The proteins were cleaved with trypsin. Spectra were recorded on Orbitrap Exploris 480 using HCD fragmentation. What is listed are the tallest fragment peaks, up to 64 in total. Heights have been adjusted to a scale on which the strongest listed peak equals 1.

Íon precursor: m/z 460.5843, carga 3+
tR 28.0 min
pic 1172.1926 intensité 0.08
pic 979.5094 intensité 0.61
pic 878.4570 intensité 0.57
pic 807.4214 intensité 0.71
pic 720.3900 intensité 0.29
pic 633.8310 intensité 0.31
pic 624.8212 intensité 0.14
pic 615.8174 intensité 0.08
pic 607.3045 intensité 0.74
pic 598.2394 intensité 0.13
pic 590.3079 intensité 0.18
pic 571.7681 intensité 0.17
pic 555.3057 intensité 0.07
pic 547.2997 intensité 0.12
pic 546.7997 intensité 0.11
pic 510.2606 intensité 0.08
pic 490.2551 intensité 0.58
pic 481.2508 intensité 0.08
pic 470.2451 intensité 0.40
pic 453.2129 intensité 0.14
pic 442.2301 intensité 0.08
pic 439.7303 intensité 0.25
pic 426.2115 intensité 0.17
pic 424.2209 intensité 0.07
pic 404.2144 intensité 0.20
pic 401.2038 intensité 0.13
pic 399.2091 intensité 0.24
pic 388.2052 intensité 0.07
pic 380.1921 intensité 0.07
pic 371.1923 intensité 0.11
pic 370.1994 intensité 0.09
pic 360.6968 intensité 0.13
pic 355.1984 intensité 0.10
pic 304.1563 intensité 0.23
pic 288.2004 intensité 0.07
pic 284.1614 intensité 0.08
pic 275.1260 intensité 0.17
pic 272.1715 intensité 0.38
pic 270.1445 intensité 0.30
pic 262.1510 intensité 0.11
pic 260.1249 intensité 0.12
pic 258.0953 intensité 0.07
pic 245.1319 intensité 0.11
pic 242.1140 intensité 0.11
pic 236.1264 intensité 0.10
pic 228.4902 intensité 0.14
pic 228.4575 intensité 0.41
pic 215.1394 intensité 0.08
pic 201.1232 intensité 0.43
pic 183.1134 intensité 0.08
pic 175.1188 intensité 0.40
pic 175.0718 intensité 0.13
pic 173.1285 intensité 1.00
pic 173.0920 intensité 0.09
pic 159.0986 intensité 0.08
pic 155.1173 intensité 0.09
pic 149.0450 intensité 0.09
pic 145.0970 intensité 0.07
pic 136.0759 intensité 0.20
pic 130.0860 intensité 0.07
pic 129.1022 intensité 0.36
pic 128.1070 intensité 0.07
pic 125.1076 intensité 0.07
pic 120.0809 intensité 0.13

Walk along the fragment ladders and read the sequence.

Since the precursor at m/z 460.5843 has charge 3+, its neutral mass is 1378.731 Da.

We read the y series from the C-terminus, starting from water plus a proton (19.018):
y1 175.1188: +156.1010 = R
y2 262.1510: +87.0322 = S
y3 399.2091: +137.0581 = H
y4 470.2451: +71.0360 = A
y5 607.3045: +137.0594 = H
y6 720.3900: +113.0855 = L/I
y7 807.4214: +87.0314 = S
y8 878.4570: +71.0356 = A
y9 979.5094: +101.0524 = T
Subtracting the last y ion from MH+: 400.23 = a stretch that the mass alone does not identify

Partial sequence: [400.23]TASLHAHSR. I and L are not distinguished.

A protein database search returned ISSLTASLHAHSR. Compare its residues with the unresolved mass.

The gap of 400.23 is ISSL, calculated 400.232.
Its calculated mass is 1378.732 Da, and the precursor gives 1378.731.

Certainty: 0.99
Ion assignments:
internal-TA-CO: 145.10
internal-TA: 173.09
a2: 173.13
internal-SS: 175.07
y1: 175.12
b2-H2O: 183.11
b2: 201.12
internal-LT: 215.14
internal-TAS-H2O: 242.11
internal-TAS: 260.12
y2: 262.15
b3-H2O: 270.14
y5(2+): 304.16
y6(2+): 360.70
y3: 399.21
y7(2+): 404.21
y8(2+): 439.73
y4: 470.25
y9-H2O(2+): 481.25
y9(2+): 490.26
y10(2+): 546.80
y10(2+)+i: 547.30
y5: 607.30
y12-H2O(2+): 624.82
y12(2+): 633.83
y6: 720.39
y7: 807.42
y8: 878.46
y9: 979.51